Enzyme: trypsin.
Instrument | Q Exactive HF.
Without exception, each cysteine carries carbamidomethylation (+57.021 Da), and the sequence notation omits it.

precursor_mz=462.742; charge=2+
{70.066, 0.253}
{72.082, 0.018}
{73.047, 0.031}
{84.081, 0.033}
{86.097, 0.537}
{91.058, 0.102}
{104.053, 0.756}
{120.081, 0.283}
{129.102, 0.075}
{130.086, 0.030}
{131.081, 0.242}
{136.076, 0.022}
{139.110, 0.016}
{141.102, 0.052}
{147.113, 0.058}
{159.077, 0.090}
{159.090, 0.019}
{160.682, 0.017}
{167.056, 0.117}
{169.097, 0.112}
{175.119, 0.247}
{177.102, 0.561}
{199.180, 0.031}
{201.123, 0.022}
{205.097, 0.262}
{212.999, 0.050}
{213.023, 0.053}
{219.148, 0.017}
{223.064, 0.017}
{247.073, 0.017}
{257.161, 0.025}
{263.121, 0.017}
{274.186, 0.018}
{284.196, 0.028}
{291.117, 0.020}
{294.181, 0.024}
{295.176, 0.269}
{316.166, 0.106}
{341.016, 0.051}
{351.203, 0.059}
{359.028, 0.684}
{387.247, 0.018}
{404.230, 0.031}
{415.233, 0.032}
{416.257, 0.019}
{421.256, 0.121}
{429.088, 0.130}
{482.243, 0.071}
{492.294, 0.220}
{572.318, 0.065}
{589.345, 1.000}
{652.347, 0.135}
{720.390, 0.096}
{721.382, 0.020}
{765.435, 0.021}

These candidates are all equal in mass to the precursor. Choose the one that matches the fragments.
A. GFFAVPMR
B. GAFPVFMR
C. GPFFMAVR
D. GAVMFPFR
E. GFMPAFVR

Answer: E

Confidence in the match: firm
Interpreted peaks:
immonium P	70.066
immonium V	72.082
immonium M	104.053
immonium F	120.081
internal PA-CO	141.102
internal PA	169.097
y(1)	175.119
a(2)	177.102
b(2)	205.097
y(2)-NH3	257.161
y(2)	274.186
y(5)²⁺	295.176
internal PAF	316.166
y(3)-NH3	404.230
internal PAFV	415.233
y(3)	421.256
y(4)	492.294
y(5)-NH3	572.318
y(5)	589.345
y(6)	720.390